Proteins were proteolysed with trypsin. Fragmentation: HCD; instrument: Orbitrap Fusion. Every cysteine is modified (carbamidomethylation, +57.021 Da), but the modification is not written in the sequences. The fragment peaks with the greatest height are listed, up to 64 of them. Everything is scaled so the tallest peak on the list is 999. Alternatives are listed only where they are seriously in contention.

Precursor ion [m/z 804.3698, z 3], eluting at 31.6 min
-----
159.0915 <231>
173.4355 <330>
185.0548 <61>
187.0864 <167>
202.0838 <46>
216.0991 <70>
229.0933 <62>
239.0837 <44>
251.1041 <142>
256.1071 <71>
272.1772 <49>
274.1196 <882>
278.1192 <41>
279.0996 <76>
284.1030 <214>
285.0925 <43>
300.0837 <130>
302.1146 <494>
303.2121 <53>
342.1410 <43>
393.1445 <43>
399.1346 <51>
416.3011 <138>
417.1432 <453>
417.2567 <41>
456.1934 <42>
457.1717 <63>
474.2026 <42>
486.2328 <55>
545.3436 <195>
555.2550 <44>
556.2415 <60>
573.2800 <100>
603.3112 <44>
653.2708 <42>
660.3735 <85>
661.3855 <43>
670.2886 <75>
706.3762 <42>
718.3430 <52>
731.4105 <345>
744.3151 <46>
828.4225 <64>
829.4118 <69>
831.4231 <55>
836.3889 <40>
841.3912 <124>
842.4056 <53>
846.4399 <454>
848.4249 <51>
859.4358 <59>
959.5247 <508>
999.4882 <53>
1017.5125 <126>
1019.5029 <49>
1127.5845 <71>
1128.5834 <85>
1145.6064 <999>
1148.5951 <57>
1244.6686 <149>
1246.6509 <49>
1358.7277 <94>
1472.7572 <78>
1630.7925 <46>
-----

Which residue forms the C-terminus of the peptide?
It is lysine (K).

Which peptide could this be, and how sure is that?
1. DWDYNSGTNNVWLDADELRK, firm, 99%

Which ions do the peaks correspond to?
Imm-W (159.0915), NS internal (202.0838), TN internal (216.0991), NN internal (229.0933), DY-CO internal (251.1041), a2+ (274.1196), DY internal (279.0996), b2-H2O+ (284.1030), b2+ (302.1146), y2+ (303.2121), DYN internal (393.1445), b3-H2O+ (399.1346), y3+ (416.3011), b3+ (417.1432), y4+ (545.3436), y5+ (660.3735), y6+ (731.4105), y7-H2O+ (828.4225), y7-NH3+ (829.4118), y7+ (846.4399), y15++ (859.4358), y8+ (959.5247), y9-H2O+ (1127.5845), y9-NH3+ (1128.5834), y9+ (1145.6064), y10+ (1244.6686), y11+ (1358.7277), y12+ (1472.7572)

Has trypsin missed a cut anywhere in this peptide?
The missed-cleavage count is 1, with no cut after R19.

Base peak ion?
m/z 1145.6064, ion y9+, the last 9 residues (WLDADELRK), charge 1+.

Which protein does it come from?
UDP-N-acetylglucosamine 4,6-dehydratase (pseB, D5RFG3), residues 308 to 327.